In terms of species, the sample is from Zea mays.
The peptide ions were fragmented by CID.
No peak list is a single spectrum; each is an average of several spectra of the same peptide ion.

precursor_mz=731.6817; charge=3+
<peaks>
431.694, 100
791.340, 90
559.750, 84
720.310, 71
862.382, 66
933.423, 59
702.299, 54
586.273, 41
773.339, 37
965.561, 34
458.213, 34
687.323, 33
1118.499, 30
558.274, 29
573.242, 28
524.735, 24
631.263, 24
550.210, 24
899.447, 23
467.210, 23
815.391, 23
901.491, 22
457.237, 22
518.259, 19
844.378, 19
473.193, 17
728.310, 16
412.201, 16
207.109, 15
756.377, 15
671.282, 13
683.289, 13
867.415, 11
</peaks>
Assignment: FTADDVAAAAGGAAATGASLQEID
Assignment confidence: fairly confident, 90%
Mods: none
Chemical formula: C92H145N25O37
Monoisotopic mass: 2192.0233 Da
Order not fixed by the main ion series: F1-D5, V6-A7, G11-A13, A14-D24
Peaks accounted for:
458.213	int SLQE
550.210	b5
631.263	b6-H2O
687.323	y6-NH3
702.299	b7-H2O
720.310	b7
773.339	b8-H2O
791.340	b8
844.378	b9-H2O
862.382	b9
933.423	b10
1118.499	b13